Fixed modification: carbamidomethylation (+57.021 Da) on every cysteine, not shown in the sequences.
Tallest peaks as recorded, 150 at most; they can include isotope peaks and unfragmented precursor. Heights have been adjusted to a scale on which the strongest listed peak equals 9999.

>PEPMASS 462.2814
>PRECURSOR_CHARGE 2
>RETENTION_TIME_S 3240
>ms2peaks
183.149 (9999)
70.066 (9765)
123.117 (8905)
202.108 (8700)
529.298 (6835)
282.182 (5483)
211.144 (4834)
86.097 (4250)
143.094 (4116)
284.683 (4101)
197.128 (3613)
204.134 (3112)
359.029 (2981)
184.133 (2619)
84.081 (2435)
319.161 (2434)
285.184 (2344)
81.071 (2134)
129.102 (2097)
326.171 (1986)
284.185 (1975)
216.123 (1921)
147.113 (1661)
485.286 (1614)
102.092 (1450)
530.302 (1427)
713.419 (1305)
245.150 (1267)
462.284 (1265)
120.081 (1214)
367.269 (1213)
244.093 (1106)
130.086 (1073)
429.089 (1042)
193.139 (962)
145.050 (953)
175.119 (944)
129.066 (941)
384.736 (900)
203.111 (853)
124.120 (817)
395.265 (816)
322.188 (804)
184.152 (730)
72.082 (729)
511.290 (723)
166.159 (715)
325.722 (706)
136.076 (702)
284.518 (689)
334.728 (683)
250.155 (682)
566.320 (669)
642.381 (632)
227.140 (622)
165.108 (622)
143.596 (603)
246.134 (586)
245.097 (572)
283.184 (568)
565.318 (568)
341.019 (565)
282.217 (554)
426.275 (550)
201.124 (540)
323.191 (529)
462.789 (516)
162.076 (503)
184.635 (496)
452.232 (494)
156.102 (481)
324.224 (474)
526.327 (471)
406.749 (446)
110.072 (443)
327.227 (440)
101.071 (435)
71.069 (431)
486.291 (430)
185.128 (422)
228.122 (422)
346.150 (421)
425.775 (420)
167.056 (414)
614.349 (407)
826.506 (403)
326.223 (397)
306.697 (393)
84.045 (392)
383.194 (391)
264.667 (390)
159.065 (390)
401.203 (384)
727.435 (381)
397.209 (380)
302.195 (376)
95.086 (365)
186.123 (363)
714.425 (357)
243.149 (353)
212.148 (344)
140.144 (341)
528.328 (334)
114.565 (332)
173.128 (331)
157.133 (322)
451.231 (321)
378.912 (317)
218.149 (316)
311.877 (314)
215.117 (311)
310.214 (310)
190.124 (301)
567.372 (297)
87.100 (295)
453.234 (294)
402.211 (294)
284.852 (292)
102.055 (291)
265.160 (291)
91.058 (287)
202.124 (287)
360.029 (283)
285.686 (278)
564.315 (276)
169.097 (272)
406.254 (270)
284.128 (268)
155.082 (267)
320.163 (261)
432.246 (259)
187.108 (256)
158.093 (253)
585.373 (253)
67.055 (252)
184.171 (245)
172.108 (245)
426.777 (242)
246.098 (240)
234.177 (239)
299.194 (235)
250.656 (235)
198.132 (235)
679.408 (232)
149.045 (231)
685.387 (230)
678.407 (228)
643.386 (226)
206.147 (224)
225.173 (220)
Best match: PLAIPIDGK, confident
Modified residues: none; Monoisotopic mass: 922.5488 Da; Share of listed intensity explained: 42%; Cleavages seen: 8 of 8; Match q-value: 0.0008; Protein: ATP synthase subunit alpha, chloroplastic (atpA, D1J797); Protein positions: 109-117; Species: Ectocarpus siliculosus; Precursor neutral mass: 922.548 Da; Termini: one end was not made by the enzyme
Annotated peaks: imm P (70.066), imm P iso1 (71.069), imm K-NH3 (84.081), imm L/I (86.097), imm L/I iso1 (87.100), y1-H2O (129.102), y1-NH3 (130.086), y1 (147.113), a2 (183.149), a2 iso1 (184.152), y2-H2O (186.123), y2-NH3 (187.108), y2 (204.134), b2 (211.144), b2 iso1 (212.148), b3 (282.182), b3 iso1 (283.184), y3 (319.161), y3 iso1 (320.163), internal PID (326.171), a4 (367.269), internal PIDG (383.194), b4 (395.265), y4 (432.246), precursor++ (462.284), precursor++ iso1 (462.789), y5-H2O (511.290), y5 (529.298), y5 iso1 (530.302), y6 (642.381), y6 iso1 (643.386), y7 (713.419), y7 iso1 (714.425), y8 (826.506)

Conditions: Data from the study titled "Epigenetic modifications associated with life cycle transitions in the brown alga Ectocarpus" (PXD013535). Sample source (organism): Ectocarpus siliculosus. Sample conditions: strain: Ec32; material: histones from isolated nuclei; extract: acid-extracted histones, SDS-PAGE gel band, protease digest. Protein digestion was performed with trypsin. Run on Q Exactive HF-X, fragmented with HCD.